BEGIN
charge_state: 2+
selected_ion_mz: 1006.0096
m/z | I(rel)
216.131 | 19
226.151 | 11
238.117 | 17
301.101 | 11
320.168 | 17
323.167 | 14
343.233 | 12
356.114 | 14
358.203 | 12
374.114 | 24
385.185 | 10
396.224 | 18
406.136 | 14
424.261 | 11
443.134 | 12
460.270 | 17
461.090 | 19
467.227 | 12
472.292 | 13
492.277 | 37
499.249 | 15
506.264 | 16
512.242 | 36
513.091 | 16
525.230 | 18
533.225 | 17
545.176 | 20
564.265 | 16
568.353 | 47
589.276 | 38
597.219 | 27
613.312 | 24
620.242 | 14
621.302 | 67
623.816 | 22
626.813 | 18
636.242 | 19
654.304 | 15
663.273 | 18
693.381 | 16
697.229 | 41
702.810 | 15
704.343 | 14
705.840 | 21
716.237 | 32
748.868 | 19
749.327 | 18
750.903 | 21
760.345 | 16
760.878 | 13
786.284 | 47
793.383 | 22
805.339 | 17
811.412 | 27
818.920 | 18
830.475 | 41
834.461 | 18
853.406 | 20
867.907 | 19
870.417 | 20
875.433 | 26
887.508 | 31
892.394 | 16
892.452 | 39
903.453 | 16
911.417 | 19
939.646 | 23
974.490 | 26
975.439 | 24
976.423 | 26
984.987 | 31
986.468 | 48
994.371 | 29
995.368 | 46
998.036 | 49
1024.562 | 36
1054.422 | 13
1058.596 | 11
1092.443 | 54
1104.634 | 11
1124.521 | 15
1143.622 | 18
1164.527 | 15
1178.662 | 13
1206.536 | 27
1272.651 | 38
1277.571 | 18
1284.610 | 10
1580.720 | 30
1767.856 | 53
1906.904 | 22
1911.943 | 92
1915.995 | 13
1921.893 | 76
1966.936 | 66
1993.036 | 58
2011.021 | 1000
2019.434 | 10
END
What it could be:
1. VQFHTC[+57.0215]TIHGPQLTFPK, probable, 90%
Modified residues: carbamidomethylation on C6
Precursor error: -4.9 ppm
Explained intensity: 42%
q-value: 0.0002
Order not fixed by the main ion series: H4-T5, C6-I8, P11-L13, T14-F15, P16-K17
Fragment matches:
492.28: y(4)
613.31: b(5)
818.92: y(14)++
830.48: y(7)
875.43: b(15)-H2O++
887.51: y(8)
892.45: y(15)++
1024.56: y(9)
1124.52: b(9)
1164.53: b(10)-NH3
1767.86: b(15)
1911.94: y(16)
2011.02: precursor

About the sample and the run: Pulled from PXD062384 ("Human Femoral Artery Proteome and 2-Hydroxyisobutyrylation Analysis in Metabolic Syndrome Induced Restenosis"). Derived from Homo sapiens. Peptides were generated by digestion with trypsin. Spectra were acquired on timsTOF Pro. The software merged each recognised isotope cluster into one peak at charge 1.